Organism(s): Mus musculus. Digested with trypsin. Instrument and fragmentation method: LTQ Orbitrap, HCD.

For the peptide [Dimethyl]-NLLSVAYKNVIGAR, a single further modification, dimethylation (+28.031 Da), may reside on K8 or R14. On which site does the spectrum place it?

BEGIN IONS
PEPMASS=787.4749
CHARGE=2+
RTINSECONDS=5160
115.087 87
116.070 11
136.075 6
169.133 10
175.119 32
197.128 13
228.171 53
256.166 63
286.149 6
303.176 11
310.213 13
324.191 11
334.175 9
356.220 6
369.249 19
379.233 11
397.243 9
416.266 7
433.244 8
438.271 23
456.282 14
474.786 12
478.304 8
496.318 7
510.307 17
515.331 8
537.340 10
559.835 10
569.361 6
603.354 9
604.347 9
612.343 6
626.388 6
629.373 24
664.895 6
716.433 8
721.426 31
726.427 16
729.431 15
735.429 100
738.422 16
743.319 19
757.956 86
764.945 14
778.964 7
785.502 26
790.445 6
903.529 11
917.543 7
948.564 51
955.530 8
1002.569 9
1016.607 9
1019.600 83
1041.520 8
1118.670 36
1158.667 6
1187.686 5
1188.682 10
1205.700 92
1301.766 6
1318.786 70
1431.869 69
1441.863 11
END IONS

[Dimethyl]-NLLSVAYK[Dimethyl]NVIGAR, with K8 as the site. y1 at 175.119, y3 at 303.176 and y6 at 629.373 will fit K8 but will not fit R14.

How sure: high
Fragment annotation: {"115.087": "a1", "136.075": "Y immonium", "175.119": "y1", "228.171": "a2", "256.166": "b2", "286.149": "y3-NH3", "303.176": "y3", "334.175": "VAY internal", "369.249": "b3", "416.266": "y4", "438.271": "b4-H2O", "456.282": "b4", "474.786": "y8²⁺", "510.307": "y9²⁺", "515.331": "y5", "537.340": "b5-H2O", "559.835": "y10²⁺", "603.354": "y11²⁺", "612.343": "y6-NH3", "626.388": "b6", "629.373": "y6", "664.895": "b12²⁺", "716.433": "y13²⁺", "778.964": "precursor-NH3²⁺", "785.502": "y7", "948.564": "y8", "1002.569": "y9-NH3", "1019.600": "y9", "1118.670": "y10", "1187.686": "y11-H2O", "1188.682": "y11-NH3", "1205.700": "y11", "1301.766": "y12-NH3", "1318.786": "y12", "1431.869": "y13"}